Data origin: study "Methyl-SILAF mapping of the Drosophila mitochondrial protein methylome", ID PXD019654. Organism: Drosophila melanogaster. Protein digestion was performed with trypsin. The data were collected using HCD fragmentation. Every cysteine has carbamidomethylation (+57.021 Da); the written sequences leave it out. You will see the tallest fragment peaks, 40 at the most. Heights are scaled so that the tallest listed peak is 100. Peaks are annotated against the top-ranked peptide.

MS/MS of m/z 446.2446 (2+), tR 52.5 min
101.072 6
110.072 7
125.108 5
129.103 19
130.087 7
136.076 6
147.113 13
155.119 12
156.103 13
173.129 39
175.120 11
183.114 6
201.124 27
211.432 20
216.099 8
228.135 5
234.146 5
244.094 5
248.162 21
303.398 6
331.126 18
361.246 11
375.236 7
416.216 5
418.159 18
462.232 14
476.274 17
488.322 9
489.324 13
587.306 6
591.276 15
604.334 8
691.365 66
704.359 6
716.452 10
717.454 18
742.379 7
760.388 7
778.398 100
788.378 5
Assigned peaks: 147.11 y1 +K, 248.16 y2 +T, 361.25 y3 +I, 476.27 y4 +D, 604.33 y5 +Q, 691.37 y6 +S, 778.40 y7 +S, 201.12 b2 +LS, 416.22 b4 +SQ, 129.10 y1-H2O, 130.09 y1-NH3, 587.31 y5-NH3, 760.39 y7-H2O, 183.11 b2-H2O, 173.13 a2, 216.10 internal-SQ, 244.09 internal-QD, 331.13 internal-SQD, 418.16 internal-SSQD, 101.07 imm Q
Assignment: LSSQDITK (near certain, 99%)
Elemental formula: C37H66N10O15
Error: +4.2 ppm
Share of listed intensity explained: 68%